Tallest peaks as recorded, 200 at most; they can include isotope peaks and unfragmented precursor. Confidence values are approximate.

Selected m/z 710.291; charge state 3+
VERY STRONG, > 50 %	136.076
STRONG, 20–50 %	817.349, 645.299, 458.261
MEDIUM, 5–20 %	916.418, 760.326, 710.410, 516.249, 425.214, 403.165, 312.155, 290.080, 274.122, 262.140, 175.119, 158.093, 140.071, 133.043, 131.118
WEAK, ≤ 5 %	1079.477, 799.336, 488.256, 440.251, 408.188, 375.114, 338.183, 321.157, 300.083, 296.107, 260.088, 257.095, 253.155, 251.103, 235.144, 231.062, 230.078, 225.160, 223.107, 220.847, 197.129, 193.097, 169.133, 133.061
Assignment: LC[+57.0215]EIGSDDC[+57.0215]YVGDGYSYR
Estimated probability: 0.99
Other contenders: none found
Modified residues: carbamidomethylation on C2 and carbamidomethylation on C9
Molecular formula: C89H129N23O34S2
Monoisotopic mass: 2127.8514 Da
Intensity explained: 70%
Bond coverage: 11 of 17
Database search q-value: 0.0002
Protein: Factor VII-activating protease (HABP2, A0A5F5PJC3)
Observed mass: 2127.851 Da
Annotation:
mz,ion
175.119,y1
338.183,y2
425.214,y3
645.299,y5
760.326,y6
817.349,y7
916.418,y8
1079.477,y9
274.122,b2
403.165,b3
516.249,b4
158.093,y1-17
321.157,y2-17
408.188,y3-17
799.336,y7-18
488.256,a4
223.107,int. YS-28
230.078,int. GDG
231.062,int. DD
251.103,int. YS
260.088,int. GSD
290.080,int. C[+57.0215]E
375.114,int. GSDD
133.043,imm(C(cam))
136.076,imm(Y)

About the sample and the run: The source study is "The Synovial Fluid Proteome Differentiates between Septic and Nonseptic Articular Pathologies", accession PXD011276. organism=Equus caballus. The protease here was trypsin. Measurements were performed with Q Exactive as the instrument.